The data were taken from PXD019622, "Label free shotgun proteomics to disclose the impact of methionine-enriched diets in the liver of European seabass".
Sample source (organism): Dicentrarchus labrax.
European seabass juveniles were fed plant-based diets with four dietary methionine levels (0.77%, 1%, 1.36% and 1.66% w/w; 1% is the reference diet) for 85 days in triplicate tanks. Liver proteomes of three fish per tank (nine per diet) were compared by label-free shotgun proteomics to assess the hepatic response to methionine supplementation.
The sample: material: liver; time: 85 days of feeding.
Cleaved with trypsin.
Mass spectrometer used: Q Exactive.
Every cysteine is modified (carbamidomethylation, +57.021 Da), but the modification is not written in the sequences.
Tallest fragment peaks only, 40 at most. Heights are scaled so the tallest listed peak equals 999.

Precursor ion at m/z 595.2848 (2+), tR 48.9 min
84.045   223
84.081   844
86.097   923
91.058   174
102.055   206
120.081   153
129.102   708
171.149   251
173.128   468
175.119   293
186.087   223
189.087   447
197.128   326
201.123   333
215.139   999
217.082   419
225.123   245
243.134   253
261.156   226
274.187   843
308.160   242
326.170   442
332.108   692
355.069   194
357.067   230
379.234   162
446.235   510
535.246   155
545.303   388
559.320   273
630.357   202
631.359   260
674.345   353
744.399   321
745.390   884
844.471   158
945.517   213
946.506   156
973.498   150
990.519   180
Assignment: SEDLAEGVDVR [probable, 90%]
Theoretical neutral mass: 1188.5622 Da
Precursor error: -6.0 ppm
Cleavages seen: 7 of 10
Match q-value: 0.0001
Taxon: Dicentrarchus labrax
What each peak is:
84.045   223 "immonium E-H2O"
84.081   844 "?"
86.097   923 "immonium L/I"
91.058   174 "?"
102.055   206 "immonium E"
120.081   153 "?"
129.102   708 "?"
171.149   251 "?"
173.128   468 "?"
175.119   293 "y(1)"
186.087   223 "?"
189.087   447 "a(2)"
197.128   326 "?"
201.123   333 "?"
215.139   999 "?"
217.082   419 "b(2)"
225.123   245 "?"
243.134   253 "?"
261.156   226 "?"
274.187   843 "y(2)"
308.160   242 "?"
326.170   442 "?"
332.108   692 "b(3)"
355.069   194 "?"
357.067   230 "?"
379.234   162 "?"
446.235   510 "?"
535.246   155 "?"
545.303   388 "y(5)"
559.320   273 "?"
630.357   202 "?"
631.359   260 "?"
674.345   353 "y(6)"
744.399   321 "?"
745.390   884 "y(7)"
844.471   158 "?"
945.517   213 "?"
946.506   156 "?"
973.498   150 "y(9)"
990.519   180 "?"